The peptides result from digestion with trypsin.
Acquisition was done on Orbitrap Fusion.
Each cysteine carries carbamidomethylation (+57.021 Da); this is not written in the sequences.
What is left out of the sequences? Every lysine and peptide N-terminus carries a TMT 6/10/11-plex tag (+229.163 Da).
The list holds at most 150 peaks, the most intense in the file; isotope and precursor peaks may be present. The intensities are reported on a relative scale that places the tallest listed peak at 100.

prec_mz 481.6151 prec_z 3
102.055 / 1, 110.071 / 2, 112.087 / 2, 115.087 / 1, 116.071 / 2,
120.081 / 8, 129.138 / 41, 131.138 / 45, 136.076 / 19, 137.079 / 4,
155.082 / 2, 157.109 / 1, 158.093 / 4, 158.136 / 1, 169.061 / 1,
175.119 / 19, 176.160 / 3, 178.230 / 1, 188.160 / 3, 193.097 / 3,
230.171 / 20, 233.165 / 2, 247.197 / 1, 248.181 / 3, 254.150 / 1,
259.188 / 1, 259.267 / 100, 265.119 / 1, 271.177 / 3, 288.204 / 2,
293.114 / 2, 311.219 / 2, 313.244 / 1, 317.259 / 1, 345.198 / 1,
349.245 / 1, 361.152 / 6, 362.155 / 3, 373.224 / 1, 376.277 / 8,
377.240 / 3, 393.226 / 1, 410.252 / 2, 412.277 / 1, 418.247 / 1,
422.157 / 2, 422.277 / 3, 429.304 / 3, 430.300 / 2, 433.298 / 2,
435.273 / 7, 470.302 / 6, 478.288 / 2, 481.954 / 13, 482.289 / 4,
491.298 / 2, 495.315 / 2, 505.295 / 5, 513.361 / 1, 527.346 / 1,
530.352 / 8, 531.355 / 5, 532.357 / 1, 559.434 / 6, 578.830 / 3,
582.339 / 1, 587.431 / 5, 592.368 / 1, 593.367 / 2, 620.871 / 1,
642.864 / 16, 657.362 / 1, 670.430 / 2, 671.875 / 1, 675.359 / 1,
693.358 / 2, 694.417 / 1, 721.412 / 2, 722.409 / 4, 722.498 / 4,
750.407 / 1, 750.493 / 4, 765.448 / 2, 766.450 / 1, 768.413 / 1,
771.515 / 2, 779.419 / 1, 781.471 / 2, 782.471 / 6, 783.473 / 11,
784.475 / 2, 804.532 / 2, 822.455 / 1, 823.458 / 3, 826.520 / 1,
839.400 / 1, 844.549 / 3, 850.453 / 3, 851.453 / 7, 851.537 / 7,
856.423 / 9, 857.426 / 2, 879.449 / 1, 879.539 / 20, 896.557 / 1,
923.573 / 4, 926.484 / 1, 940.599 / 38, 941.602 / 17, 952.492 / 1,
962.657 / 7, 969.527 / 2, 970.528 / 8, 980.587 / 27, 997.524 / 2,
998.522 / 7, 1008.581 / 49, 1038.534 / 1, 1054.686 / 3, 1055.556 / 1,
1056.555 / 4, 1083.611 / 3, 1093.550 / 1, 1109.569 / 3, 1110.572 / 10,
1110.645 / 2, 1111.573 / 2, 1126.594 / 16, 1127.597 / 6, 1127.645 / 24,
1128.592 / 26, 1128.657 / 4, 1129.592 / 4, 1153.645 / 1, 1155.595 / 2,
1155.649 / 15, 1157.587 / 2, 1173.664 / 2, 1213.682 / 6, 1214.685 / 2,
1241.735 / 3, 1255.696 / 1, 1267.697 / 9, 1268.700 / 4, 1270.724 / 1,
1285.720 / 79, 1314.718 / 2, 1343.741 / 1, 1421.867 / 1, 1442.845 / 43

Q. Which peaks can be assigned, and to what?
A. [(175.119, "y1"), (288.204, "y2"), (435.273, "y3"), (693.358, "y5"), (856.423, "y6"), (587.431, "b1"), (750.493, "b2"), (879.539, "b3"), (1008.581, "b4"), (1155.649, "b5"), (157.109, "y1-H2O"), (158.093, "y1-NH3"), (271.177, "y2-NH3"), (418.247, "y3-NH3"), (839.400, "y6-NH3"), (559.434, "a1"), (722.498, "a2"), (851.537, "a3"), (980.587, "a4"), (1442.845, "prec"), (422.157, "int. YEE"), (102.055, "imm. E"), (112.087, "imm. R-NH3"), (120.081, "imm. F"), (136.076, "imm. Y"), (230.171, "tag ion"), (129.138, "tag reporter"), (131.138, "tag reporter"), (137.079, "imm. Y M+1"), (857.426, "y6 M+1")]

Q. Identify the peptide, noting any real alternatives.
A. KYEEFIR
Confidence: 0.90
Alternatives: none in contention